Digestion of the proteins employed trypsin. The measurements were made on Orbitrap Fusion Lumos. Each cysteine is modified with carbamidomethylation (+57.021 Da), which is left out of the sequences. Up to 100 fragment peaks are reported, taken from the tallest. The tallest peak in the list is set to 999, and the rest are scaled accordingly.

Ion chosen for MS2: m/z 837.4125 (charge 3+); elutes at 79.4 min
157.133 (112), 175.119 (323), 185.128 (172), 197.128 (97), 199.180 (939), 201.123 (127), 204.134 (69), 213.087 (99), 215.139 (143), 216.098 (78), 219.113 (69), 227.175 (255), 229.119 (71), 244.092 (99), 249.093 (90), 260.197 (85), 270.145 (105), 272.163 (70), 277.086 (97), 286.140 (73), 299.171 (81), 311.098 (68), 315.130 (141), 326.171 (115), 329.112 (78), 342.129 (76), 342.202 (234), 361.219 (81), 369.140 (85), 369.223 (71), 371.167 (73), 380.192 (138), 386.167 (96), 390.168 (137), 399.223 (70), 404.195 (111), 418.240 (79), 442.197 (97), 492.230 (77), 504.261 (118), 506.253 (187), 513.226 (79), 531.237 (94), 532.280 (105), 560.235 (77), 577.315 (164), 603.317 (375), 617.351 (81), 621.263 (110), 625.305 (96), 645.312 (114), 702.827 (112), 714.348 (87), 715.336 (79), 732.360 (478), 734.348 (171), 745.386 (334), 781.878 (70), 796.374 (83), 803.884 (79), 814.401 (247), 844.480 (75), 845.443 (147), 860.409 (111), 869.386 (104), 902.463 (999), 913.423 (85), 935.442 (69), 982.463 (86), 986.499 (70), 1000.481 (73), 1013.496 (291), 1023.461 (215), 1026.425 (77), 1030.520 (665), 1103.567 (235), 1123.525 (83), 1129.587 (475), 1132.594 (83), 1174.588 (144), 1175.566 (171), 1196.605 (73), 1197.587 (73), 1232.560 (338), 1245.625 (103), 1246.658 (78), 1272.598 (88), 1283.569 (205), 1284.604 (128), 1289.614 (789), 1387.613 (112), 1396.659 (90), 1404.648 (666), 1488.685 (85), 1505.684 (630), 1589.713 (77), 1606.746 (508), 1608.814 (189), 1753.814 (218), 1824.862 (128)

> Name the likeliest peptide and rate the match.
LIGDSSLAFTTN[+0.9840]CVQGIEANKDR
Estimated confidence: 0.99

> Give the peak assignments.
* 175.119 = y(1)
* 418.240 = y(3)
* 532.280 = y(4)
* 603.317 = y(5)
* 732.360 = y(6)
* 845.443 = y(7)
* 902.463 = y(8)
* 1030.520 = y(9)
* 1129.587 = y(10)
* 1289.614 = y(11)
* 645.312 = y(11)^2
* 1404.648 = y(12)
* 702.827 = y(12)^2
* 1505.684 = y(13)
* 1606.746 = y(14)
* 803.884 = y(14)^2
* 1753.814 = y(15)
* 1824.862 = y(16)
* 227.175 = b(2)
* 399.223 = b(4)
* 714.348 = y(6)-H2O
* 715.336 = y(6)-NH3
* 1013.496 = y(9)-NH3
* 1272.598 = y(11)-NH3
* 1387.613 = y(12)-NH3
* 1488.685 = y(13)-NH3
* 1589.713 = y(14)-NH3
* 199.180 = a(2)
* 157.133 = int. LA-CO
* 185.128 = int. LA
* 201.123 = int. SL
* 219.113 = int. AF
* 286.140 = int. IGD
* 299.171 = int. QGI
* 315.130 = int. EAN

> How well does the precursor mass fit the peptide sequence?
+1.5 ppm, based on a calculated m/z of 837.4112.

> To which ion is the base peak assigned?
m/z 902.463 = y(8); the last 8 residues (GIEANKDR), charge 1+.